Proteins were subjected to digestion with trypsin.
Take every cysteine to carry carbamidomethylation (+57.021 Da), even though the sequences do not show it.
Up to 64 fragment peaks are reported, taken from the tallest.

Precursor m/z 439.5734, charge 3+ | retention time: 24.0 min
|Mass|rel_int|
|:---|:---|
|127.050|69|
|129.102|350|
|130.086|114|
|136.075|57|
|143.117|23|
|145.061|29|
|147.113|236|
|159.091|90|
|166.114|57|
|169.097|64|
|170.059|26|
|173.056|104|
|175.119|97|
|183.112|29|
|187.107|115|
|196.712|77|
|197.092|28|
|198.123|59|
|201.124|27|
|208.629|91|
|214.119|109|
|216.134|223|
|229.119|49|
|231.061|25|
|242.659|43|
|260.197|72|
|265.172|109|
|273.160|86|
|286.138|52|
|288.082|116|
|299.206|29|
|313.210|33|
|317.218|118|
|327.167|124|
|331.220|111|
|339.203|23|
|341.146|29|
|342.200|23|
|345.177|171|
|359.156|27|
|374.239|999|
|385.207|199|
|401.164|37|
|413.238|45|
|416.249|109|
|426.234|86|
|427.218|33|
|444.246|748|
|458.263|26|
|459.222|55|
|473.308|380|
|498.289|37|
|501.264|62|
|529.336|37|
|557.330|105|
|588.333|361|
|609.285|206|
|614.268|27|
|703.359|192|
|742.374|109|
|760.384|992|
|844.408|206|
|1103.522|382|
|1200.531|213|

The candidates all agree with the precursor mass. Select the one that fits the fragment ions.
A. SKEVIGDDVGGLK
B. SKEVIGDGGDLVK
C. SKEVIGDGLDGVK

Choose A, SKEVIGDDVGGLK. Matched b and y ions per candidate: 13 for A, 8 for B and 8 for C.

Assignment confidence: almost certain, 99%
Marked peaks:
147.113: y1
260.197: y2
317.218: y3
374.239: y4
473.308: y5
588.333: y6
703.359: y7
760.384: y8
216.134: b2
345.177: b3
444.246: b4
557.330: b5
844.408: b8
129.102: y1-H2O
130.086: y1-NH3
299.206: y3-H2O
742.374: y8-H2O
198.123: b2-H2O
327.167: b3-H2O
426.234: b4-H2O
427.218: b4-NH3
416.249: a4
529.336: a5
145.061: int(GD-CO)
173.056: int(GD)
201.124: int(EV-CO)
214.119: int(VGG)
229.119: int(EV)
231.061: int(DD)
286.138: int(IGD)
288.082: int(GDD)
342.200: int(EVI)
385.207: int(VIGD)
401.164: int(IGDD)